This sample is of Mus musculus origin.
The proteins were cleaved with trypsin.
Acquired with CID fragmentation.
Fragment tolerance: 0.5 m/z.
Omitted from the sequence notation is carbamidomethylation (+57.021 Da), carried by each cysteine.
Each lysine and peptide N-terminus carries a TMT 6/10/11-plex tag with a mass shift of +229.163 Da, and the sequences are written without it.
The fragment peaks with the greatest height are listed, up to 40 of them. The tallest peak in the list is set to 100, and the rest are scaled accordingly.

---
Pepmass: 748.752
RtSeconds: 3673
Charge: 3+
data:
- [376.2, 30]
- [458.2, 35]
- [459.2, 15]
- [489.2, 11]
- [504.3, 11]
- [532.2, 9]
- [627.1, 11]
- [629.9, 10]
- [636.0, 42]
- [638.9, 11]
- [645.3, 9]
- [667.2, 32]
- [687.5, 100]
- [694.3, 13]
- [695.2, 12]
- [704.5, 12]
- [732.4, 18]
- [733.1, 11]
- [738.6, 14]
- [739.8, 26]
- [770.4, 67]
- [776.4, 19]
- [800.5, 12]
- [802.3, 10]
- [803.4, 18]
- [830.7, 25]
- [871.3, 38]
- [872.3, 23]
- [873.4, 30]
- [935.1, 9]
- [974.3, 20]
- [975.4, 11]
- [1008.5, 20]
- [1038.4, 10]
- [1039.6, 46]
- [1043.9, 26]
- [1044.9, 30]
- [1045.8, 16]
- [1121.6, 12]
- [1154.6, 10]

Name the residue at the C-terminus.
K, lysine.

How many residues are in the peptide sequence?
16 residues.

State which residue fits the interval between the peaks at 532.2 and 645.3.
Observed 113.1, residue mass 113.1, matched to leucine or isoleucine (L/I).

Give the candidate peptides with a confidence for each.
SALCALEQRDPELGVK, probability 0.99

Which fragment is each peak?
376.2 = y1; 458.2 = y2-NH3; 532.2 = y3; 629.9 = b9²⁺; 636.0 = y9²⁺; 645.3 = y4; 687.5 = b10²⁺; 732.4 = b5; 800.5 = b12²⁺; 871.3 = y6; 935.1 = b15²⁺; 974.3 = b7; 975.4 = b7+i

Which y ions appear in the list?
y1, y3, y4, y6 and y9.